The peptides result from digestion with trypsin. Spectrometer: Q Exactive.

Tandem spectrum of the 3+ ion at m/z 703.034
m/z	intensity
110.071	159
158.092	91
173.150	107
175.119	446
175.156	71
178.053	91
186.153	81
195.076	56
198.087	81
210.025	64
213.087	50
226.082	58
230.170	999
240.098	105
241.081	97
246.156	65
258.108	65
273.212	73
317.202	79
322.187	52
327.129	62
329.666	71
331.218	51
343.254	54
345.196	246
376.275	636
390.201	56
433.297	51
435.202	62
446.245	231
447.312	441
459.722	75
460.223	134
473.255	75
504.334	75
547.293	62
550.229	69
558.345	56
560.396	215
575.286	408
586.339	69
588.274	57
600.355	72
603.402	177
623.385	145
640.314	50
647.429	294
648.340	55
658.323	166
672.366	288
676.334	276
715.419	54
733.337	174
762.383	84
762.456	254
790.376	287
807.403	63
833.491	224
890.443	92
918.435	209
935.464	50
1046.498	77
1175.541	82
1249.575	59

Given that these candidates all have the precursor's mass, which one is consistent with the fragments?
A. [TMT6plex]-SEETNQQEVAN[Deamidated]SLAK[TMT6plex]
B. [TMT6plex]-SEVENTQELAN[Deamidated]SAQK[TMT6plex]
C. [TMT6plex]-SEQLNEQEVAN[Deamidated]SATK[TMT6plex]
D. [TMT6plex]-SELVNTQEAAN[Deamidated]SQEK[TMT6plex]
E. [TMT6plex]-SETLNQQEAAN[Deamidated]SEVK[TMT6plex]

Candidate A.

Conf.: firm, 99%
Matched peaks: whole tag 230.170, y1+ 376.275, y2+ 447.312, b3+ 575.286, y4+ 647.429, b5+ 790.376, b4+ 676.334, y5+ 762.456, b2+ 446.245, y6+ 833.491, y3+ 560.396, b6+ 918.435, b4-H2O+ 658.323, int(QE-H2O) 240.098, a6+ 890.443, a5+ 762.383, b8+ 1175.541, b1+ 317.202, b7+ 1046.498, int(QE) 258.108, a3+ 547.293, a4+ 648.340